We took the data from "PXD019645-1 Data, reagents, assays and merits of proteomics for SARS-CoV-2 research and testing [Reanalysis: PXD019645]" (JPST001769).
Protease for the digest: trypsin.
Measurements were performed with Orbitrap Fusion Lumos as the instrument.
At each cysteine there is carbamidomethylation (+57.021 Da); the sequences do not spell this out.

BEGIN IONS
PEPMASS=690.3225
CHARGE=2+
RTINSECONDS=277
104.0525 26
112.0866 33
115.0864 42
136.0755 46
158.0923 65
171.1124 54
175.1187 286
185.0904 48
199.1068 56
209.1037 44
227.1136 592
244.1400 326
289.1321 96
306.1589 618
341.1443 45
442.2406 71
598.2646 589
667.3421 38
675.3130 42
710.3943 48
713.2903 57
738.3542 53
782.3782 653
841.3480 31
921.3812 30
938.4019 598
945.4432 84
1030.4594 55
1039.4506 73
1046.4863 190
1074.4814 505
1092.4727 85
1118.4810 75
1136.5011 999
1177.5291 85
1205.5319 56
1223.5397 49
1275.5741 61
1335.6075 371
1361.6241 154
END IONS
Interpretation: SRPTPQDYEMR
Estimated confidence: 0.99
Molecular formula: C57H90N18O20S
Precursor error: +0.4 ppm
Matched intensity: 85%
Cleavages seen: 9 of 10
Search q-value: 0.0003
Order not shown by the fragments: S1-R2
Marked peaks: 175.1187 y1, 306.1589 y2, 598.2646 y4, 713.2903 y5, 841.3480 y6, 938.4019 y7, 1039.4506 y8, 1136.5011 y9, 244.1400 b2, 442.2406 b4, 782.3782 b7, 945.4432 b8, 1074.4814 b9, 1205.5319 b10, 158.0923 y1-NH3, 289.1321 y2-NH3, 921.3812 y7-NH3, 1275.5741 y10-NH3, 227.1136 b2-NH3, 1046.4863 a9, 1177.5291 a10, 171.1124 PT-CO internal, 199.1068 PT internal, 341.1443 PQD internal, 104.0525 imm M, 112.0866 imm R-NH3, 136.0755 imm Y